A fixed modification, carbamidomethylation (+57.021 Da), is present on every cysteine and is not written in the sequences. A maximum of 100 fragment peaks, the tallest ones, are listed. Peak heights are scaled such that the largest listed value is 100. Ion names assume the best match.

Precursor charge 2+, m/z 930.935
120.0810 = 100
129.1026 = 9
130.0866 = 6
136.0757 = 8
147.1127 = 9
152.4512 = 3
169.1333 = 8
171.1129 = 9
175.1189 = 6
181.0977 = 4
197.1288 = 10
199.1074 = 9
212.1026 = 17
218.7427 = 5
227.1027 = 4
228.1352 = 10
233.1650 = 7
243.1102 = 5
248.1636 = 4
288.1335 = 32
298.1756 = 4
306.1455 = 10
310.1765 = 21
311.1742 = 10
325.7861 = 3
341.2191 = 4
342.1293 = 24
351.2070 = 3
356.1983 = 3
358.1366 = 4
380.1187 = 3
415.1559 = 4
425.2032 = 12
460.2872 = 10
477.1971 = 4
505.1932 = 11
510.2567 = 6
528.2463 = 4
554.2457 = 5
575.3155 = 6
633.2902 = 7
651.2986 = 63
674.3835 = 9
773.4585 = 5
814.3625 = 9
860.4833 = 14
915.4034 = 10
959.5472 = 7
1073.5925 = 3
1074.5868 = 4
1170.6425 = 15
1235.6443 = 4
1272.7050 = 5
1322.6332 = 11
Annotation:
- imm. F, 120.0810
- y1-H2O, 129.1026
- y1-NH3, 130.0866
- imm. Y, 136.0757
- y1, 147.1127
- IG internal, 171.1129
- PE-CO internal, 199.1074
- PE internal, 227.1027
- NQ internal, 243.1102
- b3-H2O, 288.1335
- b3, 306.1455
- y2, 310.1765
- PED internal, 342.1293
- DNQ internal, 358.1366
- GDNQ internal, 415.1559
- y3, 425.2032
- YPED internal, 505.1932
- y4, 554.2457
- y5-H2O, 633.2902
- y5, 651.2986
- y6, 814.3625
- y7, 915.4034
Rank 1: ASFIGDNQITYPEDYK (confidence 99%)
Modifications: none
Elemental formula: C84H121N19O29
Protein's organism: Proteus mirabilis
Precursor neutral mass: 1859.855 Da

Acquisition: Organisms in this study: Candida albicans and Proteus mirabilis HI4320. Recorded for this sample: strain: HI4320; medium: KBM cell culture medium; treatment: none (unconditioned medium); time: 5 h. Cleavage enzyme: trypsin. Acquisition instrument: Q Exactive HF.